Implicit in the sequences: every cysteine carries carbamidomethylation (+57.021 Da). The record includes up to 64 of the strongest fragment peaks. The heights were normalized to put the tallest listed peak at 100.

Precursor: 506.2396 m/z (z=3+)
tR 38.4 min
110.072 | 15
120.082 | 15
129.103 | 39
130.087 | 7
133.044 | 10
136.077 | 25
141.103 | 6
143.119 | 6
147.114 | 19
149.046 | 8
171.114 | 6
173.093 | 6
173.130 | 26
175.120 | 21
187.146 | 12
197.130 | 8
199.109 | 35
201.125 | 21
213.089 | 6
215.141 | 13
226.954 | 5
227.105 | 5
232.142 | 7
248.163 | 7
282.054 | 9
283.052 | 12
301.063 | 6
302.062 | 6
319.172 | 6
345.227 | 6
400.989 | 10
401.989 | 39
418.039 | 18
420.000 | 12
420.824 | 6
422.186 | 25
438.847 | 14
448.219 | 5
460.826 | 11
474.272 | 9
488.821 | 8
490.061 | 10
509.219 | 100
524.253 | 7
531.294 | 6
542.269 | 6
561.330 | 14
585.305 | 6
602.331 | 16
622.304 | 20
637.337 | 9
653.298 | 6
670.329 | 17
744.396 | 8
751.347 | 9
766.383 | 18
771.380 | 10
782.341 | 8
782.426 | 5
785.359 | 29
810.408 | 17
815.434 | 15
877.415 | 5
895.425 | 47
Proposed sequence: LTDHGLEEISSCR
Certainty: high
Modified residues: only the fixed ones
Theoretical neutral mass: 1515.6988 Da
Mass error: -1.2 ppm
Share of listed intensity explained: 36%
Backbone bonds with an ion: 8 of 12
Neutral mass: 1515.697 Da
Annotation:
H immonium: 110.072
C(cam) immonium: 133.044
y1: 175.120
a2: 187.146
b2-18: 197.130
b2: 215.141
b6^2+: 319.172
y3: 422.186
b8^2+: 448.219
y4: 509.219
b5: 524.253
y5: 622.304
b6: 637.337
y6: 751.347
b7: 766.383
b8-18: 877.415
b8: 895.425

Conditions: The sample originates from Homo sapiens. Sample details: strain: HEK293T; material: cells. Proteins were subjected to digestion with trypsin. The peptides were measured on Orbitrap Fusion Lumos.